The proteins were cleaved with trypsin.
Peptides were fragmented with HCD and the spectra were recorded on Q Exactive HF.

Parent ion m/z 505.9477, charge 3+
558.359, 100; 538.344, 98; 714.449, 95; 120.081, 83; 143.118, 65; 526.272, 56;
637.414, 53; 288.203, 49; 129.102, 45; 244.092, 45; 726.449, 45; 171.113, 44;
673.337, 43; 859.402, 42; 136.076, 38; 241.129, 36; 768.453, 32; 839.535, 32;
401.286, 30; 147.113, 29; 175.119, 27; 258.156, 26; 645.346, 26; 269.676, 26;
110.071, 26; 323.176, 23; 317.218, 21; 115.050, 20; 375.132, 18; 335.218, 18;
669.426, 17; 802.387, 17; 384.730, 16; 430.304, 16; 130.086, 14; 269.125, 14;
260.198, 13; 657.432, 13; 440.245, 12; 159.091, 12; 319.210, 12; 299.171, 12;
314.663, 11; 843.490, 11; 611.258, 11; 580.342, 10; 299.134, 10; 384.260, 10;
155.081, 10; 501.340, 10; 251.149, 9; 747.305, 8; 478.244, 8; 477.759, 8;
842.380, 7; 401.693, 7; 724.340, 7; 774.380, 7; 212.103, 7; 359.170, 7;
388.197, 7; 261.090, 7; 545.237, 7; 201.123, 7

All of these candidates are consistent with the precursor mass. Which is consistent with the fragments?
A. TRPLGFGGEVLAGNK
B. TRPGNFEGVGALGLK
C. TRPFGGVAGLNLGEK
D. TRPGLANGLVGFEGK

Candidate B, TRPGNFEGVGALGLK. Matched b and y ions stand at 2 for A, 15 for B, 2 for C and 2 for D.

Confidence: very high
Matched peaks:
  120.081 Imm-F
  129.102 y(1)-H2O+
  130.086 y(1)-NH3+
  147.113 y(1)+
  241.129 b(2)-NH3+
  258.156 b(2)+
  260.198 y(2)+
  269.125 PGN internal
  299.171 GALG internal
  317.218 y(3)+
  401.693 b(7)++
  430.304 y(4)+
  501.340 y(5)+
  526.272 b(5)+
  545.237 PGNFE internal
  558.359 y(6)+
  645.346 a(6)+
  657.432 y(7)+
  673.337 b(6)+
  714.449 y(8)+
  802.387 b(7)+
  842.380 b(8)-NH3+
  843.490 y(9)+
  859.402 b(8)+